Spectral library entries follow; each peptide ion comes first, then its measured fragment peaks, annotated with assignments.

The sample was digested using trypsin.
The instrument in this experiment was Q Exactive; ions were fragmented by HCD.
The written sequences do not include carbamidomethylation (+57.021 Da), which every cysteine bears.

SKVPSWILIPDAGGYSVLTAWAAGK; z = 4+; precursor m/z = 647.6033
185.09 -> I=27 <int(PS)>
187.11 -> I=45 <y2-17>
193.10 -> I=32
199.18 -> I=26
204.13 -> I=36 <y2>
213.09 -> I=41 <int(PD)>
215.10 -> I=26
215.14 -> I=27 <int(LT)>
233.16 -> I=19
243.13 -> I=21
275.17 -> I=42 <y3>
283.10 -> I=27
284.12 -> I=27 <int(PDA)>
346.21 -> I=44 <y4>
354.18 -> I=26
362.17 -> I=18
371.17 -> I=25 <int(PSW)>
382.17 -> I=43
456.26 -> I=20
484.25 -> I=21 <int(PSWI)>
532.29 -> I=42 <y5>
533.23 -> I=25
589.35 -> I=45
597.34 -> I=25 <int(PSWIL)>
603.32 -> I=44 <y6>
685.37 -> I=33 <b6>
688.36 -> I=34
698.39 -> I=39
704.37 -> I=64 <y7>
736.42 -> I=100
782.39 -> I=27 <y16(2+)>
798.45 -> I=71 <b7>
801.44 -> I=35
817.45 -> I=45 <y8>
847.42 -> I=25
911.53 -> I=57 <b8>
914.53 -> I=25
960.50 -> I=48
1003.56 -> I=19 <y10>
1024.62 -> I=31 <b9>
How sure: firm

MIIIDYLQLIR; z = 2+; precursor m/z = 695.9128
101.07 -> I=5 <immonium Q>
102.06 -> I=5
104.05 -> I=19 <immonium M>
110.07 -> I=6
120.08 -> I=32
129.10 -> I=13
130.07 -> I=4
130.09 -> I=6
136.08 -> I=27 <immonium Y>
141.10 -> I=4
143.12 -> I=10
147.11 -> I=7
157.13 -> I=4
158.09 -> I=4 <y1-17>
159.09 -> I=4
169.13 -> I=4
171.11 -> I=6
172.12 -> I=25
173.13 -> I=4
175.12 -> I=26 <y1>
199.18 -> I=23 <int(II-28)>
201.12 -> I=6 <int(ID-28)>
217.14 -> I=100 <a2>
227.17 -> I=12 <int(II)>
229.12 -> I=4 <int(ID)>
242.15 -> I=4 <int(LQ)>
245.13 -> I=63 <b2>
288.20 -> I=6 <y2>
342.20 -> I=6 <int(IID)>
358.22 -> I=12 <b3>
367.23 -> I=4
392.18 -> I=4 <int(IDY)>
401.29 -> I=5 <y3>
442.28 -> I=4
529.35 -> I=6 <y4>
642.43 -> I=7 <y5>
805.49 -> I=21 <y6>
920.52 -> I=35 <y7>
1033.60 -> I=26 <y8>
1146.69 -> I=23 <y9>
How sure: firm

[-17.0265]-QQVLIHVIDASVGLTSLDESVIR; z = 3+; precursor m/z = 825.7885
173.13 -> I=19 <int(SL-28)>
175.12 -> I=65 <y1>
197.13 -> I=25 <int(LT-18)>
201.12 -> I=22 <int(SL)>
215.14 -> I=23 <int(LT)>
216.10 -> I=20
233.16 -> I=32
261.16 -> I=45
272.16 -> I=17 <int(GLT)>
311.17 -> I=41 <a3>
332.19 -> I=32
339.17 -> I=100 <b3>
452.25 -> I=37 <b4>
458.24 -> I=16
474.30 -> I=30 <y4>
486.24 -> I=34
579.29 -> I=19
603.35 -> I=58 <y5>
631.35 -> I=24
702.39 -> I=33 <b6>
718.37 -> I=77 <y6>
732.36 -> I=30
779.43 -> I=18 <b15(2+)>
801.46 -> I=36 <b7>
831.46 -> I=49 <y7>
850.44 -> I=23
914.54 -> I=46 <b8>
917.44 -> I=59
918.50 -> I=97 <y8>
921.48 -> I=39
1016.51 -> I=32
1019.54 -> I=86 <y9>
1029.57 -> I=43 <b9>
1100.62 -> I=37 <b10>
1169.63 -> I=82 <b11-18>
1187.64 -> I=43 <b11>
1189.64 -> I=75 <y11>
1268.70 -> I=17 <b12-18>
1269.70 -> I=25 <b12-18 13C>
1343.74 -> I=52 <b13>
How sure: firm